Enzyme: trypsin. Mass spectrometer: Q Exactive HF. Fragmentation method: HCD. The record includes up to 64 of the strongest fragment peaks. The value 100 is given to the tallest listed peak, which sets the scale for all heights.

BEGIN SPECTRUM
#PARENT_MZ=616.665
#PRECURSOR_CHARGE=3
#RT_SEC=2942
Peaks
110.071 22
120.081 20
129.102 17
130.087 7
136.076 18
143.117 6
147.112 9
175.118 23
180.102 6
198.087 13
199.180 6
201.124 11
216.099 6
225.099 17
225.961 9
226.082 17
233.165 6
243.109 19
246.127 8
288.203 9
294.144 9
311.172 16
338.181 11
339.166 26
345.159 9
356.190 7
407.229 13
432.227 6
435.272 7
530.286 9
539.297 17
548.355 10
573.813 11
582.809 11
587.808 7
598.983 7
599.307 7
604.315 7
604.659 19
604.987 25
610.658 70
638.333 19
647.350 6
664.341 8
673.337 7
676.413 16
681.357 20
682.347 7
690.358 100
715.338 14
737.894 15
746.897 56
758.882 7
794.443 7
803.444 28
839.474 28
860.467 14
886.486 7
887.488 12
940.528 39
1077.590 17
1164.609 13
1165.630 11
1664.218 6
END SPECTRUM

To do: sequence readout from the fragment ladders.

With a charge of 3+, the precursor at m/z 616.665 amounts to 1846.973 Da as a neutral molecule.

y series, read from the C-terminus, starting from water plus a proton (19.018):
y1 175.118: +156.100 = R
y2 288.203: +113.085 = L/I
y3 435.272: +147.069 = F
y4 548.355: +113.083 = L/I
y5 676.413: +128.058 = Q
y6 839.474: +163.061 = Y
y7 940.528: +101.054 = T
y8 1077.590: +137.062 = H
y9 1164.609: +87.019 = S
Delta mass, final y ion to intact peptide (MH+): 683.37 = an unassigned stretch

With a proton (1.007) as the starting point, the b ladder from the N-terminus reads:
b2 243.109: +242.102 = a gap that could be N + Q
b3 356.190: +113.081 = L/I

Joining the ladders at b 356.190 and y 1164.609: 328.19 = an unassigned stretch

Result: <242.102>L<328.19>SHTYQLFLR, incomplete where a mass is shown. L = Leu or Ile.

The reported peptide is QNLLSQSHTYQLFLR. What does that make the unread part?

242.102 = QN (calculated 242.102)
328.19 = LSQ (calculated 328.175)
Peptide mass: 1846.969 Da (calculated).

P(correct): 0.99
Peaks accounted for: imm. H = 110.071; imm. F = 120.081; imm. Y = 136.076; y1 = 175.118; int SQ-H2O = 198.087; int LS = 201.124; int SQ = 216.099; b2-H2O = 225.099; b2-NH3 = 226.082; b2 = 243.109; y2 = 288.203; b3-H2O = 338.181; b3-NH3 = 339.166; b3 = 356.190; y3 = 435.272; y8-H2O 2+ = 530.286; y8 2+ = 539.297; y4 = 548.355; y9-H2O 2+ = 573.813; y9 2+ = 582.809; prec-H2O 3+ = 610.658; y10-NH3 2+ = 638.333; y5 = 676.413; y11-H2O 2+ = 681.357; y11 2+ = 690.358; y12-H2O 2+ = 737.894; y12 2+ = 746.897; y13-H2O 2+ = 794.443; y13 2+ = 803.444; y6 = 839.474; y14 2+ = 860.467; y7 = 940.528; y8 = 1077.590; y9 = 1164.609